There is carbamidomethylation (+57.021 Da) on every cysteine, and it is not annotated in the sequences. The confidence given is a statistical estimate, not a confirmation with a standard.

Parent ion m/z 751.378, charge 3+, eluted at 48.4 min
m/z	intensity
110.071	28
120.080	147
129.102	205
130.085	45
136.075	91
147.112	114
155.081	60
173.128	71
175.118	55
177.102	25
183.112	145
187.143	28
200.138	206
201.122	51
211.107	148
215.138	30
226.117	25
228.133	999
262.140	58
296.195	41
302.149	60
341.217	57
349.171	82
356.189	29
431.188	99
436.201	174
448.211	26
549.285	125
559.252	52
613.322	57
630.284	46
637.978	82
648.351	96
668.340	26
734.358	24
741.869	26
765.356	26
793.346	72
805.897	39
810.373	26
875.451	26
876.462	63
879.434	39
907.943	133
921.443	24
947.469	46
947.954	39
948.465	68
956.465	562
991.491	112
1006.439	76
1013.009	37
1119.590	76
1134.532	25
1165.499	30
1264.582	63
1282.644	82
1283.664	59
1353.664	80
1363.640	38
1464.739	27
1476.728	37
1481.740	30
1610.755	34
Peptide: LNLPGFEQAYKDEVVLSSDK
P(correct): 99%
Modifications: none | Elemental formula: C101H158N24O34 | Matched intensity: 80% | Backbone bonds with an ion: 16 of 19 | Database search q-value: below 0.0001 | Observed mass: 2251.112 Da | Residues the ladder does not order: L1-N2, Q8-A9, E13-V14
Assignments: 120.080 (immonium F), 129.102 (y1-H2O), 130.085 (y1-NH3), 136.075 (immonium Y), 147.112 (y1), 155.081 (int(PG)), 173.128 (int(LS-CO)), 183.112 (int(LS-H2O)), 200.138 (a2), 201.122 (int(LS)), 211.107 (b2-NH3), 228.133 (b2), 262.140 (y2), 302.149 (int(PGF)), 341.217 (b3), 349.171 (y3), 431.188 (int(PGFE)), 436.201 (y4), 549.285 (y5), 559.252 (int(PGFEQ)), 630.284 (int(PGFEQA)), 637.978 (y17+++), 648.351 (y6), 668.340 (y12-H2O++), 805.897 (y14++), 876.462 (y8), 879.434 (y15++), 907.943 (y16++), 947.469 (y17-H2O++), 947.954 (y17-NH3++), 956.465 (y17++), 991.491 (y9), 1013.009 (y18++), 1119.590 (y10), 1282.644 (y11), 1481.740 (y13)

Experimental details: The digesting enzyme was trypsin. Instrument: Orbitrap Exploris 480, HCD.